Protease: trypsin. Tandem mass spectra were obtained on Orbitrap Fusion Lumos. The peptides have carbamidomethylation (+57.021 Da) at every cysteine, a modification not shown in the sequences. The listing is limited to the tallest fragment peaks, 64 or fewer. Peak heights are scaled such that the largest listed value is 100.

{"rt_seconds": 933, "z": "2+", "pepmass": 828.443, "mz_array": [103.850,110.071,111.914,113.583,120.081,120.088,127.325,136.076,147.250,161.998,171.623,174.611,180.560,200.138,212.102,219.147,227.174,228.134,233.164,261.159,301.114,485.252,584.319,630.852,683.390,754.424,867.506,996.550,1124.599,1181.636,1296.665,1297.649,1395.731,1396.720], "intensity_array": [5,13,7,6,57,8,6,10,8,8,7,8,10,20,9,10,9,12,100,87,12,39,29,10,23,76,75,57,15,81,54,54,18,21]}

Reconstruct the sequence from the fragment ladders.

The precursor sits at m/z 828.443 with charge 2+, so the neutral mass is 1654.871 Da.

y series, read from the C-terminus, beginning at water plus a proton (19.018):
y? 485.252: +466.234 = an unread stretch
y? 584.319: +99.067 = V
y? 683.390: +99.071 = V
y? 754.424: +71.034 = A
y? 867.506: +113.082 = L/I
y? 996.550: +129.044 = E
y? 1124.599: +128.049 = Q
y? 1181.636: +57.037 = G
y? 1296.665: +115.029 = D
y? 1395.731: +99.066 = V
Last y ion to MH+: 260.15 = a gap that could be F + L/I

What the steps support is {260.15}VDGQELAVV{466.234}; they leave the rest open. I and L are not distinguished.

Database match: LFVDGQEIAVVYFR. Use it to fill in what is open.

Gap 260.15 -> LF (260.152)
Gap 466.234 -> YFR (466.233)
Peptide mass: 1654.872 Da (calculated).

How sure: 99%
Peaks accounted for: Imm-F at 120.08, Imm-Y at 136.08, a2 at 233.16, b2 at 261.16, int. DGQ at 301.11, y3 at 485.25, y4 at 584.32, y5 at 683.39, y6 at 754.42, y7 at 867.51, y8 at 996.55, y9 at 1124.60, y10 at 1181.64, y11 at 1296.67, y12 at 1395.73